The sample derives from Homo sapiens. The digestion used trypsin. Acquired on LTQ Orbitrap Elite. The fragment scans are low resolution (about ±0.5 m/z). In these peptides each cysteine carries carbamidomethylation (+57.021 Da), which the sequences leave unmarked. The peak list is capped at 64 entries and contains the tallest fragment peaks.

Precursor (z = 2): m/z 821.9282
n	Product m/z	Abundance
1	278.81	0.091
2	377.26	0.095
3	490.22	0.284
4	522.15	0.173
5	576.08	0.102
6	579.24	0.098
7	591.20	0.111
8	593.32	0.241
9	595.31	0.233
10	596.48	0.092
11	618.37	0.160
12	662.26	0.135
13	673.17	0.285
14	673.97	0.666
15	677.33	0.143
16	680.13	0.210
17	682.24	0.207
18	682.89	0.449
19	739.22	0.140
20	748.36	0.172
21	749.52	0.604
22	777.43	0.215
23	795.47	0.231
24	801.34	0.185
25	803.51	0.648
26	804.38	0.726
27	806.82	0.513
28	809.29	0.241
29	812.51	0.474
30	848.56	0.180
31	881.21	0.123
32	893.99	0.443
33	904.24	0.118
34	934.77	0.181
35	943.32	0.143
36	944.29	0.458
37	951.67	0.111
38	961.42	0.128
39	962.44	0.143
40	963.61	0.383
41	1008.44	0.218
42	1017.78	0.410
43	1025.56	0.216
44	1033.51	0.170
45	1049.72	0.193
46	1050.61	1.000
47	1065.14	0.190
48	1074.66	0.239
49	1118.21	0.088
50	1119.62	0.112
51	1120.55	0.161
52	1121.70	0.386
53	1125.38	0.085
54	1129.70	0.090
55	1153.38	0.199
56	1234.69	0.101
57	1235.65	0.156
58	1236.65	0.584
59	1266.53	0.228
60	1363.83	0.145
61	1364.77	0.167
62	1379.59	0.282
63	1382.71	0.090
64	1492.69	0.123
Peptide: FMQDASDVMQLLLK[+4.0251] [0.99]
Modified residues: a SILAC label on K14
Theoretical neutral mass: 1641.8408 Da
Precursor error: +0.6 ppm
Bonds covered: 13 of 13
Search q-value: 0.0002
Neutral mass: 1641.842 Da
Assignments:
- y3+, 377.26
- b4+, 522.15
- b5+, 593.32
- y5+, 618.37
- b6-H2O+, 662.26
- b6+, 680.13
- y12++, 682.89
- y13++, 748.36
- y6+, 749.52
- parent-H2O++, 812.51
- y7+, 848.56
- y8+, 963.61
- b9-NH3+, 1008.44
- b9+, 1025.56
- y9+, 1050.61
- y10+, 1121.70
- b10+, 1153.38
- y11+, 1236.65
- b11+, 1266.53
- y12+, 1364.77
- b12+, 1379.59
- b13+, 1492.69